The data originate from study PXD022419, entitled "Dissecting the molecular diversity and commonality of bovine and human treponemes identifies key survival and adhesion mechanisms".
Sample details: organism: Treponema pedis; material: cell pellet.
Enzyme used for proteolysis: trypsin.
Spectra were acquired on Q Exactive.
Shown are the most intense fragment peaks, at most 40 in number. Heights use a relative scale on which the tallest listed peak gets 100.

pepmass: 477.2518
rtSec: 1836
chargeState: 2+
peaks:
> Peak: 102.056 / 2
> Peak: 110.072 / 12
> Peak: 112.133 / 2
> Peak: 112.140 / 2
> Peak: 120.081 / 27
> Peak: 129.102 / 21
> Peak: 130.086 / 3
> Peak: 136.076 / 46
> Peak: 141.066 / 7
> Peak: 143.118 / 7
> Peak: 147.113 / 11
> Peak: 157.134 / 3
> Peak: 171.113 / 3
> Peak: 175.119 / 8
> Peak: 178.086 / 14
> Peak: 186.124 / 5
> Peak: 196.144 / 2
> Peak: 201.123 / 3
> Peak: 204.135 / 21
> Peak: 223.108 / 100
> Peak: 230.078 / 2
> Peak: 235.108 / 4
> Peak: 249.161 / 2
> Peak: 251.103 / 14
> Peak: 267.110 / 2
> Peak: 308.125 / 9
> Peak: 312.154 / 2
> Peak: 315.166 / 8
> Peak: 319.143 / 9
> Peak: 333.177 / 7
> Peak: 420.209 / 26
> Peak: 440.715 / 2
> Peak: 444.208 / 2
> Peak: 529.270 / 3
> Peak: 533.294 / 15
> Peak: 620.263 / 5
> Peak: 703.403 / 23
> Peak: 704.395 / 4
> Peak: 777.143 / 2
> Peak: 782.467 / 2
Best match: SYGIISEGK (almost certain, 99%)
Precursor mass error: +2.6 ppm; Backbone bonds with an ion: 7 of 8; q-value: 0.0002; Precursor neutral mass: 952.489 Da; Stretches of unproven order: S1-Y2
Ion assignments: imm(E) 102.06, y1-H2O 129.10, y1-NH3 130.09, imm(Y) 136.08, internal-GI-CO 143.12, y1 147.11, internal-GI 171.11, y2-H2O 186.12, internal-IS 201.12, y2 204.14, a2 223.11, b2 251.10, b3 308.13, y3-H2O 315.17, y3 333.18, y4 420.21, y5 533.29, y7 703.40